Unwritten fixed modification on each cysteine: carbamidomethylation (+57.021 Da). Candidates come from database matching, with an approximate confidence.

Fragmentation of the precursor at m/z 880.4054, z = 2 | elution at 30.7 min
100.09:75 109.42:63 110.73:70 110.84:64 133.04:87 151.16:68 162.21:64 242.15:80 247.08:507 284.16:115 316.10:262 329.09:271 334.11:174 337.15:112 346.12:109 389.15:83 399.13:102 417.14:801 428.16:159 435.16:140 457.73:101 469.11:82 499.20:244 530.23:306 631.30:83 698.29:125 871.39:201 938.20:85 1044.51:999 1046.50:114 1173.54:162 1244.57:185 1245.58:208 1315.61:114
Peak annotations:
1044.51: y11
1173.54: y12 +E
1244.57: y13 +A
1315.61: y14 +A
346.12: b3 +QGC
329.09: b3-NH3
428.16: b4-NH3
499.20: b5-NH3
698.29: b7-H2O
871.39: parent-H2O++
133.04: immonium C(cam)
1245.58: y13 isotope
Top candidate: QGCVAAEPANGASAETAR 90%
Modifications: only the fixed ones | Molecular formula: C69H114N24O28S | Theoretical neutral mass: 1758.7955 Da | Precursor mass error: +0.4 ppm | Bonds covered: 5 of 17 | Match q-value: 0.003 | Protein: alpha,alpha-trehalose-phosphate synthase (UDP-forming) (MARPO_0128s0020, A0A2R6W8M4) | Protein positions: 457-474 | Taxon: Marchantia polymorpha | Neutral mass: 1758.796 Da

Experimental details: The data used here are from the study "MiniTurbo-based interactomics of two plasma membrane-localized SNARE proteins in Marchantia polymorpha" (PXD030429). Species of origin: Marchantia polymorpha. Proteins were cut into peptides with trypsin. The fragmentation method was HCD, and the measurements were made on Q Exactive.